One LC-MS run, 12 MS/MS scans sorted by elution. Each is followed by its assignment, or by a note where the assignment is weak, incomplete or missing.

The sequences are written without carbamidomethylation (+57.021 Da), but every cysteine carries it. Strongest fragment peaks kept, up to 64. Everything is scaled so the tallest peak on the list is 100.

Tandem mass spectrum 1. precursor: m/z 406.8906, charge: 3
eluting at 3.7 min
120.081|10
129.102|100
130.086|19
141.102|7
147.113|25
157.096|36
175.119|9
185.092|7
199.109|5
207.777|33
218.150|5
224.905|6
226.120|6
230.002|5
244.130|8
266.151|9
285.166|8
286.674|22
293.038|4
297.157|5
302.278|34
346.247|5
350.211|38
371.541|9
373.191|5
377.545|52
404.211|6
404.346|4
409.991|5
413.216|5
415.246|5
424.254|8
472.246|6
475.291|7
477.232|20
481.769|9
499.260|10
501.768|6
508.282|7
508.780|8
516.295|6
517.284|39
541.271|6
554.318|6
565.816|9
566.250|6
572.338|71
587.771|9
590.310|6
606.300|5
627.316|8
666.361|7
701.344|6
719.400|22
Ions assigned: 129.102 is y1-H2O | 572.338 is y5 | 377.545 is y10(3+) | 517.284 is y9(2+) | 157.096 is a2 | 147.113 is y1 | 286.674 is y5(2+) | 719.400 is y6 | 130.086 is y1-NH3 | 120.081 is immonium F | 499.260 is b5 | 481.769 is y8(2+) | 565.816 is y10(2+) | 424.254 is y7(2+) | 244.130 is int. DK | 508.780 is y9-NH3(2+) | 508.282 is y9-H2O(2+) | 185.092 is b2 | 475.291 is y4 | 415.246 is y7-H2O(2+) | 218.150 is y2 | 346.247 is y3
Peptide: SPADKFPEKAK via the M+1 peak (near certain, 99%)
Explained intensity: 61% | Source protein: Neurofilament heavy polypeptide (NEFH, P12036) | Protein positions: 776-786 | Species: Homo sapiens | Stretches of unproven order: none

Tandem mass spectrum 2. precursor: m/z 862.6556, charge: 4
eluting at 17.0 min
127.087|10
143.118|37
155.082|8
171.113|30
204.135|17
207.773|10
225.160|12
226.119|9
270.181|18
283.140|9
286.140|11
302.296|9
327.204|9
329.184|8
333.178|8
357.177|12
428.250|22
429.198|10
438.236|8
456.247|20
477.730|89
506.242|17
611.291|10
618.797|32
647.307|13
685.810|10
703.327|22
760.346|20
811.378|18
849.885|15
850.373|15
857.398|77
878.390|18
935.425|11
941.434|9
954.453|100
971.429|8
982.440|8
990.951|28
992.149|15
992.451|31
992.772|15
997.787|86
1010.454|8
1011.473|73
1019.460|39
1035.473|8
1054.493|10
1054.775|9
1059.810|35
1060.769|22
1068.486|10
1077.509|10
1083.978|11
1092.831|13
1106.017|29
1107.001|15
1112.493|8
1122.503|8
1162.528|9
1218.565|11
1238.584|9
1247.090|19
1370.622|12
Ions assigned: 954.453 is y10 | 477.730 is y10(2+) | 857.398 is y9 | 1011.473 is y11 | 703.327 is y7 | 760.346 is y8 | 506.242 is y11(2+) | 204.135 is y2 | 1092.831 is y36(3+) | 429.198 is y9(2+) | 1068.486 is b24-NH3(2+) | 611.291 is y13-NH3(2+) | 283.140 is int. QGP | 1238.584 is y13 | 1122.503 is y12-NH3 | 333.178 is y3
Peptide: GNSGEP(ox)GAP(ox)GSKGDTGAKGEP(ox)GPVGVQGPPGP(ox)AGEEGK (long shot, 25%)

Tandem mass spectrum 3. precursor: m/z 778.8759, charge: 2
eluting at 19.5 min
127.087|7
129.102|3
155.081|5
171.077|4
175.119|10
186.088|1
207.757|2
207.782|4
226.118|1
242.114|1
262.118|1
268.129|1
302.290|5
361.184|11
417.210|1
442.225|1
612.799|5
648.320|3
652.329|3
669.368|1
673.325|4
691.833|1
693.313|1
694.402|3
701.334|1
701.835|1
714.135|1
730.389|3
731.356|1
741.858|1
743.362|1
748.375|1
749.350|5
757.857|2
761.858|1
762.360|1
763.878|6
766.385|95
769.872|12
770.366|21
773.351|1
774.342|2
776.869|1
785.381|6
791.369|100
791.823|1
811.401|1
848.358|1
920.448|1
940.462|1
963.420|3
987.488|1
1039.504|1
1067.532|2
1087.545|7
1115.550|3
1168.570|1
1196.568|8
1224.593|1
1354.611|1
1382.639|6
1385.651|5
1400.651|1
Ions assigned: 791.369 is y7 | 766.385 is b8 | 770.366 is precursor-NH3(2+) | 769.872 is precursor-H2O(2+) | 361.184 is y3 | 175.119 is y1 | 1196.568 is b12 | 127.087 is a2 | 1382.639 is b14 | 749.350 is b8-NH3 | 155.081 is b2 | 1385.651 is y13-NH3 | 171.077 is int. P(ox)G | 963.420 is y9 | 1067.532 is b11 | 774.342 is y7-NH3 | 701.835 is y13(2+) | 1168.570 is a12 | 773.351 is y7-H2O | 748.375 is b8-H2O | 920.448 is b10 | 268.129 is b3 | 741.858 is y14-NH3(2+) | 691.833 is b14(2+)
Peptide: GPP(ox)GLRGDPGFEGER (likely, 75%)

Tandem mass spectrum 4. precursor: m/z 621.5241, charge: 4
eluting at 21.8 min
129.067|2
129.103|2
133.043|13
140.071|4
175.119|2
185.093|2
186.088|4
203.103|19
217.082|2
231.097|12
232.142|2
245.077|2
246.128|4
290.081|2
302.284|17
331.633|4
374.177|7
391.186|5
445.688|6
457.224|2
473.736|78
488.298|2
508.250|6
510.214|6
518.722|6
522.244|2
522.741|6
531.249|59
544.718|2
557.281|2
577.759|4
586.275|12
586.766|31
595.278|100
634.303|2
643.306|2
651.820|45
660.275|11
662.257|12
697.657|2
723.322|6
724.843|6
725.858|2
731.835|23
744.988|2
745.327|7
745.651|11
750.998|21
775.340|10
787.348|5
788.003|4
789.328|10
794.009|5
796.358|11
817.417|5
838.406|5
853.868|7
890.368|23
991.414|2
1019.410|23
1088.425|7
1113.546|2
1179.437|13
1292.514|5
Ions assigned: 595.278 is y10(2+) | 473.736 is y8(2+) | 531.249 is y9(2+) | 651.820 is y11(2+) | 586.766 is y10-NH3(2+) | 1019.410 is b8 | 890.368 is b7 | 731.835 is y12(2+) | 750.998 is y18(3+) | 203.103 is a2 | 133.043 is immonium C(cam) | 1179.437 is b9 | 662.257 is b5 | 231.097 is b2 | 796.358 is y13(2+) | 775.340 is b6 | 853.868 is y14(2+) | 445.688 is b7(2+) | 510.214 is b8(2+) | 723.322 is y12-NH3(2+) | 522.741 is y9-NH3(2+) | 787.348 is y13-H2O(2+) | 794.009 is y19(3+) | 1292.514 is b10 | 331.633 is b5(2+) | 175.119 is y1 | 991.414 is a8 | 697.657 is y17(3+) | 232.142 is y2 | 217.082 is int. DE-CO | 643.306 is y11-NH3(2+) | 245.077 is int. DE | 290.081 is int. EC
Peptide: TECRDIDECLQN(deam)GRICNNGR via the M+2 peak (very likely, 90%)
Explained intensity: 78% | Source protein: Fibrillin-1 (FBN1, P35555) | Protein positions: 526-545 | Species: Homo sapiens | Stretches of unproven order: R4-D5, G13-N18

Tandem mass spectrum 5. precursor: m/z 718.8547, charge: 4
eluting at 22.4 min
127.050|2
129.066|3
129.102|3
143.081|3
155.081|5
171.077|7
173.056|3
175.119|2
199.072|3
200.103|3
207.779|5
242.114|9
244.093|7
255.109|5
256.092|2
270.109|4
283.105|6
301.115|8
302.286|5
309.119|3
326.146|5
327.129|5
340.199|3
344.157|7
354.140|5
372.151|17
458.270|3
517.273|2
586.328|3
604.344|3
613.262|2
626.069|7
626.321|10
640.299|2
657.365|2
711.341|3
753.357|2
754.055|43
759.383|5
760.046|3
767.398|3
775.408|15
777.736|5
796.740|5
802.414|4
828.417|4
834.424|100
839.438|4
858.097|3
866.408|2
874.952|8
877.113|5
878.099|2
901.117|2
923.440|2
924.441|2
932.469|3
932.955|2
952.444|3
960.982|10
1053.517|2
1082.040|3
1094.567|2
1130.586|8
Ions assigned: 834.424 is y28(3+) | 754.055 is y25(3+) | 372.151 is b5 | 775.408 is y16(2+) | 960.982 is y21(2+) | 242.114 is int. GAP(ox) | 874.952 is y19(2+) | 301.115 is b4 | 1130.586 is y25(2+) | 344.157 is a5 | 244.093 is b3 | 171.077 is int. P(ox)G | 283.105 is b4-H2O | 155.081 is int. PG | 877.113 is y30(3+) | 777.736 is y26(3+) | 796.740 is y27(3+) | 354.140 is b5-H2O | 839.438 is y18(2+) | 802.414 is y17-NH3(2+) | 129.066 is int. AG | 458.270 is y4 | 200.103 is int. AGA | 858.097 is y29(3+) | 952.444 is b12 | 340.199 is int. PGGK | 1082.040 is y24(2+) | 586.328 is y6 | 173.056 is b2 | 932.469 is y20(2+) | 143.081 is int. P(ox)G-CO | 517.273 is y16(3+) | 657.365 is y7 | 175.119 is y1 | 1053.517 is y23(2+) | 613.262 is b8
Peptide: GDAGAP(ox)GAPGGKGDAGAP(ox)GERGPP(ox)GLAGAP(ox)GLR (likely, 65%)

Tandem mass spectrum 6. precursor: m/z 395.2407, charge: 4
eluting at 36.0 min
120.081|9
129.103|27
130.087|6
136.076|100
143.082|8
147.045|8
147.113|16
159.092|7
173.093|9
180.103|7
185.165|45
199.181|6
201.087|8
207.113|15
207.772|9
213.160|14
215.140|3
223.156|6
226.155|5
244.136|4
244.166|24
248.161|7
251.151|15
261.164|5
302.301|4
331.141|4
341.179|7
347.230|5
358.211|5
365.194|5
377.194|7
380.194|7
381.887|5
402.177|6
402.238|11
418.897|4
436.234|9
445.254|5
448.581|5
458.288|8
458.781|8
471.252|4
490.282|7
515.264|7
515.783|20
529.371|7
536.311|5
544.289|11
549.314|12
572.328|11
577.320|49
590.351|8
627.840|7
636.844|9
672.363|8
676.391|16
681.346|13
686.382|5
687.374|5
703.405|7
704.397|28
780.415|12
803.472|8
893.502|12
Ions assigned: 704.397 is y6 | 129.103 is y1-H2O | 147.113 is y1 | 549.314 is b5 | 402.238 is y7(2+) | 436.234 is b4 | 458.781 is y8(2+) | 803.472 is y7 | 590.351 is y5 | 130.087 is y1-NH3 | 687.374 is y6-NH3 | 365.194 is b3 | 347.230 is y3 | 686.382 is y6-H2O
Peptide: NLHALILVNN(deam)KISK (very likely, 90%) or NLHALILVN(deam)NKISK (long shot, 5%)
Too few site-determining ions to place the modification firmly.
Explained intensity: 21% | Source protein: Decorin (DCN, P07585) | Protein positions: 106-119 | Species: Homo sapiens | Stretches of unproven order: N1-H3, N10-K11, I12-S13

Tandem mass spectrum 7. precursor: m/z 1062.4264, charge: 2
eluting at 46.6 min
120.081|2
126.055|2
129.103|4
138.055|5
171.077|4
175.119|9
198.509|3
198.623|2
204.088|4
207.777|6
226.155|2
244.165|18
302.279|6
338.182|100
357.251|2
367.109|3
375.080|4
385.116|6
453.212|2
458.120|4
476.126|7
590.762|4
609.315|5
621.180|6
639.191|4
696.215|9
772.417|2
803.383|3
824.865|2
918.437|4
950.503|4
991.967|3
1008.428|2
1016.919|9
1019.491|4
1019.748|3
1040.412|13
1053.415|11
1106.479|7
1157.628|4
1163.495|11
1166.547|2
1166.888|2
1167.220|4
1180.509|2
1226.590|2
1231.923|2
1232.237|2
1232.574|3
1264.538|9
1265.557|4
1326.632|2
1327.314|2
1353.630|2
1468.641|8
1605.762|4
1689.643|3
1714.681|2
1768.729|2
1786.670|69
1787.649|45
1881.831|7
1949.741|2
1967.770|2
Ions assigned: none made
Peptide: unknown

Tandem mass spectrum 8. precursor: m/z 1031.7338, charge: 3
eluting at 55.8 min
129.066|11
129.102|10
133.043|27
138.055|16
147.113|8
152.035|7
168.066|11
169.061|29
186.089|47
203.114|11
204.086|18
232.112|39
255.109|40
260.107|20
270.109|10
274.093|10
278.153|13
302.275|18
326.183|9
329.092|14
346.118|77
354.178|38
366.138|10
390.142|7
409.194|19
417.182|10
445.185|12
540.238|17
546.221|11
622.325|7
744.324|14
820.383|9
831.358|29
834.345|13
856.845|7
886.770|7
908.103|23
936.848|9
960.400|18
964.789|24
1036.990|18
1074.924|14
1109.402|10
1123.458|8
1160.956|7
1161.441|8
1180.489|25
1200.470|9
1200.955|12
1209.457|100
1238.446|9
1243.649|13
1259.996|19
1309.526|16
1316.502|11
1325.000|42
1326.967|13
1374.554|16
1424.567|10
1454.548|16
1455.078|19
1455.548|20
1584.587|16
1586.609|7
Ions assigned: none made
Peptide: unknown

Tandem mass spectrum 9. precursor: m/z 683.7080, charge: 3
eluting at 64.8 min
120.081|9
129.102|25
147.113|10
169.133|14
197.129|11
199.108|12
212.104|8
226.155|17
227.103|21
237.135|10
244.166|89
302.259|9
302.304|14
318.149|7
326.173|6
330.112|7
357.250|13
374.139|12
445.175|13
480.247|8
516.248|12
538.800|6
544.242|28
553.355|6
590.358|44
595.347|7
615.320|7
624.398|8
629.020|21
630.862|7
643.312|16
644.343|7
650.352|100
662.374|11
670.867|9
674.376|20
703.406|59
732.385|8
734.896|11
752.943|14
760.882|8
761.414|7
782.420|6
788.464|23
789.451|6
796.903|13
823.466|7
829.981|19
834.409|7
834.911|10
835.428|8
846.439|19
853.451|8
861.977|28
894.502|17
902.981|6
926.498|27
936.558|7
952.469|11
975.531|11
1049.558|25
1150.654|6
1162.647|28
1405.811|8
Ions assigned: 650.352 is y17(3+) | 244.166 is y2 | 703.406 is y12(2+) | 590.358 is y10(2+) | 861.977 is y15(2+) | 544.242 is b5 | 926.498 is y16(2+) | 129.102 is y1-H2O | 788.464 is y14(2+) | 227.103 is int. PE | 846.439 is b15(2+) | 829.981 is y15-CH4SO(2+) | 894.502 is y16-CH4SO(2+) | 226.155 is y2-H2O | 643.312 is b6 | 752.943 is y13(2+) | 169.133 is a2 | 445.175 is int. PEM(ox)A | 357.250 is y3 | 199.108 is int. PE-CO | 374.139 is int. PEM(ox) | 516.248 is a5 | 197.129 is b2 | 147.113 is y1 | 732.385 is b13(2+) | 1405.811 is y12 | 480.247 is b5-CH4SO | 615.320 is a6 | 318.149 is int. M(ox)AV | 902.981 is b16(2+) | 326.173 is b3
Peptide: VPEM(ox)AVPEVRLPEVELPK via the M+1 peak (near certain, 99%)
Explained intensity: 67% | Source protein: Periaxin (PRX, Q9BXM0) | Protein positions: 481-498 | Species: Homo sapiens | Stretches of unproven order: P7-E8, V9-E13, V14-E15

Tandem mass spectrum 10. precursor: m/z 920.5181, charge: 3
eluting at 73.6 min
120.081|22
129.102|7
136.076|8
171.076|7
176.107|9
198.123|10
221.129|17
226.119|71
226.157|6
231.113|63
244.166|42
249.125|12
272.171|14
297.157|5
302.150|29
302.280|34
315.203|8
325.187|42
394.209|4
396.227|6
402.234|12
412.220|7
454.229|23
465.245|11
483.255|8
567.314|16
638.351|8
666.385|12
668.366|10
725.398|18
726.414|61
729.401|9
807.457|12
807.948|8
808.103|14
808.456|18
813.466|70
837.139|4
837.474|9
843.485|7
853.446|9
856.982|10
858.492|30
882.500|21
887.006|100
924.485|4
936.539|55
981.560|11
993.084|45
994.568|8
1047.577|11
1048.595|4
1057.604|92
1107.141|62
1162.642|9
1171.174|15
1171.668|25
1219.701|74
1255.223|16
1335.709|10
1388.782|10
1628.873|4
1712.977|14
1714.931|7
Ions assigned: 226.119 is b2 | 244.166 is y2 | 198.123 is a2 | 129.102 is y1-H2O | 226.157 is y2-H2O | 297.157 is b3 | 394.209 is b4
Peptide: QPAPTTIGGLNKKPM(ox)SLASGLVPAAPPK via the M+2 peak (toss-up, 40%)

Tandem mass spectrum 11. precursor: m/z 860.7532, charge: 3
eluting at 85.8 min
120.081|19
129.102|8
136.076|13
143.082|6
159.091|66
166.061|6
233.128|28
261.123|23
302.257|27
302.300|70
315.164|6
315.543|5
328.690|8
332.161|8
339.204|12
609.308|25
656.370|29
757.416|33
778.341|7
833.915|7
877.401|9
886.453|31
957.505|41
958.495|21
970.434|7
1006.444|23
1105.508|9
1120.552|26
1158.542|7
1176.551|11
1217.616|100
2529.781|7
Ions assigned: 1217.616 is y11 | 159.091 is immonium W | 957.505 is y9 | 757.416 is y7 | 886.453 is y8 | 656.370 is y6 | 233.128 is int. PY-CO | 1120.552 is y10 | 609.308 is y11(2+) | 1006.444 is b11 | 261.123 is int. PY | 120.081 is immonium F | 136.076 is immonium Y | 1176.551 is b13 | 1105.508 is b12 | 877.401 is b10 | 332.161 is int. PYA | 328.690 is y6(2+) | 1158.542 is b13-H2O | 778.341 is b9 | 143.082 is b2
Peptide: AAGSSGFEAVEVAWPYAETPEALAR via the M+1 peak (near certain, 99%)
Explained intensity: 75% | Source protein: Putative hydroxypyruvate isomerase (HYI, Q5T013) | Protein positions: 26-50 | Species: Homo sapiens | Stretches of unproven order: G3-A9, P20-R25

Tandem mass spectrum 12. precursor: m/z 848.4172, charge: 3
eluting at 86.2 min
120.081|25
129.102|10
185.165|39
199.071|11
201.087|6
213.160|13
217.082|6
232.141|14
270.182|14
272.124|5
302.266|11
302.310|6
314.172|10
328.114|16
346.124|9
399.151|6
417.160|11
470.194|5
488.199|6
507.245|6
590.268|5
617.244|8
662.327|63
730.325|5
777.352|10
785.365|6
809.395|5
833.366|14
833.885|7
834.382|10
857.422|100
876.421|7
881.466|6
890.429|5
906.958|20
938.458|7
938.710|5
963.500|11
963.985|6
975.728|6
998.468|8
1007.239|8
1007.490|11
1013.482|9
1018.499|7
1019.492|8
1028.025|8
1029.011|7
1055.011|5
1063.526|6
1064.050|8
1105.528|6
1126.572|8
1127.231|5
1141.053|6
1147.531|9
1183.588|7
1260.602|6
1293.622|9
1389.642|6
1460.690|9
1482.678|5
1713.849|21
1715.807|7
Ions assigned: 857.422 is y16(2+) | 185.165 is int. LV-CO | 1713.849 is y16 | 906.958 is y17(2+) | 328.114 is b3-H2O | 833.366 is y7 | 232.141 is y2 | 213.160 is int. LV | 963.500 is y18(2+) | 199.071 is b2-H2O | 417.160 is b4 | 314.172 is int. AEL | 346.124 is b3 | 1147.531 is y10 | 1460.690 is y13 | 1028.025 is y19(2+) | 1019.492 is y19-NH3(2+) | 617.244 is b6 | 1018.499 is y9 | 217.082 is b2 | 488.199 is b5 | 201.087 is int. EA | 1260.602 is y11 | 1389.642 is y12 | 1063.526 is y20(2+) | 399.151 is b4-H2O | 1055.011 is y20-NH3(2+) | 730.325 is b7 | 470.194 is b5-H2O | 590.268 is y5 | 272.124 is int. EAA
Peptide: DTEAAELVPGVAELEGKGWGWDGR via the M+1 peak (near certain, 99%)
Explained intensity: 56% | Source protein: Periaxin (PRX, Q9BXM0) | Protein positions: 1032-1055 | Species: Homo sapiens | Stretches of unproven order: D1-T2, P9-V11, G16-K17, G18-W19, G20-D22, G23-R24

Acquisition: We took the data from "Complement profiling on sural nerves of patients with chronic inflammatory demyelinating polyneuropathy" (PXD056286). Sample organism: Homo sapiens. Recorded for this sample: material: sural nerve. The protease used was trypsin. Fragmentation: HCD; instrument: Q Exactive HF.